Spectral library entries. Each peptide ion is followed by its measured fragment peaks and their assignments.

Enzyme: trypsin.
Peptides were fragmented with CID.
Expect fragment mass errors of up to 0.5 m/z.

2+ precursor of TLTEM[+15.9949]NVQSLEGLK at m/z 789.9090
427.27(6) [b4-H2O] 434.25(11) 446.07(7)
632.51(13) [y11^2] 646.58(30) [y6] 652.39(7)
682.95(62) [y12^2] 683.72(10) 685.50(7)
689.11(9) 694.09(8) 737.33(19)
749.77(7) 750.79(11) 757.85(8)
758.92(9) 763.44(13) 769.37(15)
771.76(22) 772.42(21) 774.48(39) [y7]
781.15(100) [p-H2O^2] 782.09(13) 873.56(6) [y8]
933.44(10) [b8] 936.49(12) 960.53(15)
961.69(9) 984.26(9) 987.56(11) [y9]
1081.99(8) 1082.83(13) 1115.67(11) [b10-H2O]
1123.76(11) 1133.61(13) [b10] 1134.69(9)
1262.86(11) 1343.65(8) 1404.28(6)
1432.87(17) [b13]
How sure: 99%